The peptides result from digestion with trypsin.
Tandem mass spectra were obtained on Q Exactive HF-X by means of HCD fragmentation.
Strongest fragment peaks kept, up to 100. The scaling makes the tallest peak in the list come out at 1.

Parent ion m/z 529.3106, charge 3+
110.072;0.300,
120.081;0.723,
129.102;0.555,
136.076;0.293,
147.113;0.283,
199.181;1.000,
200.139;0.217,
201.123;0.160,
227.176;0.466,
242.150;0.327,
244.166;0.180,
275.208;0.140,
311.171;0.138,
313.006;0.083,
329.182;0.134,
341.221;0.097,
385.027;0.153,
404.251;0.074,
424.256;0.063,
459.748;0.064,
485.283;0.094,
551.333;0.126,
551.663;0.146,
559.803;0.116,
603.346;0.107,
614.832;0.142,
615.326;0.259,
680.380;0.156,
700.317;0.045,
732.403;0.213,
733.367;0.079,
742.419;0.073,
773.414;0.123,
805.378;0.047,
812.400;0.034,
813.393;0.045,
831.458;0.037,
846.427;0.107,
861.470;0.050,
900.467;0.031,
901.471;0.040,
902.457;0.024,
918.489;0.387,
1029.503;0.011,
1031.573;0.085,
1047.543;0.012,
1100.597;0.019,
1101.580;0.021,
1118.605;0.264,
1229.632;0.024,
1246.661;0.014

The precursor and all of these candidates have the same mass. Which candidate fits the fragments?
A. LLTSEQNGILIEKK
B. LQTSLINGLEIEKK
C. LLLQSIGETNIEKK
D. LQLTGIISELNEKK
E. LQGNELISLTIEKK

Option C: LLLQSIGETNIEKK.

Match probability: 0.99
Identified fragments:
199.181	a2
129.102	y1-18
227.176	b2
918.489	y8
242.150	int. LQ
147.113	y1
1118.605	y10
615.326	y11-17^2+
201.123	int. SI
680.380	y12^2+
614.832	y11-18^2+
275.208	y2
311.171	int. LQS-18
329.182	int. LQS
559.803	y10^2+
1031.573	y9
404.251	y3
459.748	y8^2+
861.470	y7
901.471	y8-17
1229.632	y11-17
1101.580	y10-17
1100.597	y10-18
1246.661	y11